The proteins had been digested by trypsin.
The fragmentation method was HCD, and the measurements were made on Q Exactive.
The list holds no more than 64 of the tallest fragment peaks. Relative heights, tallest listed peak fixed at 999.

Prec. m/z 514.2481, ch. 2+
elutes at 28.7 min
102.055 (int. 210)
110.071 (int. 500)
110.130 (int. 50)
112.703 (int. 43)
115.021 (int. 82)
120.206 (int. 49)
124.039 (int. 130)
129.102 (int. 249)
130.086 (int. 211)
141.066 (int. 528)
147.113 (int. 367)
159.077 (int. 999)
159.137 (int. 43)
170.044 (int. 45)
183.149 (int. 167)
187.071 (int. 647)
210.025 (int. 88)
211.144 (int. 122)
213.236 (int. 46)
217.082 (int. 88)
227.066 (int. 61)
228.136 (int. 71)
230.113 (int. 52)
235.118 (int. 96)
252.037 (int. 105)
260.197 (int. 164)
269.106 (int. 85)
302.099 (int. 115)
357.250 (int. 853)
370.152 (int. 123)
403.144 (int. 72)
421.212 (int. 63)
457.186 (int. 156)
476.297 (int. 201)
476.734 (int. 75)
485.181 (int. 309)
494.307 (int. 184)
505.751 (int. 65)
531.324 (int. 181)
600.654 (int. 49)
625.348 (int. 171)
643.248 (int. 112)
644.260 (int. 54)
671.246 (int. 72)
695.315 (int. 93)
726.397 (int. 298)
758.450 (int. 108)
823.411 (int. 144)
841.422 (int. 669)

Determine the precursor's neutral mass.
First m/z − 1.00728, then × 2: 1026.482 Da.

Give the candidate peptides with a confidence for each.
GEDTMHPLK (confidence 0.99)

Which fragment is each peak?
mz,ion
102.06,imm. E
110.07,imm. H
129.10,y1-H2O
130.09,y1-NH3
147.11,y1
159.08,a2
183.15,internal-PL-CO
187.07,b2
211.14,internal-PL
217.08,internal-DT
235.12,internal-HP
260.20,y2
269.11,internal-MH
302.10,b3
357.25,y3
370.15,internal-TMH
403.14,b4
421.21,y7^2
476.30,y4-H2O
476.73,y8-H2O^2
485.18,internal-DTMH
494.31,y4
625.35,y5
643.25,a6
671.25,b6
726.40,y6
823.41,y7-H2O
841.42,y7

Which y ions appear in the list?
y1, y2, y3, y4, y5, y6 and y7.

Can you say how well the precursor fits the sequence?
Computed m/z 514.2475, giving +1.2 ppm error.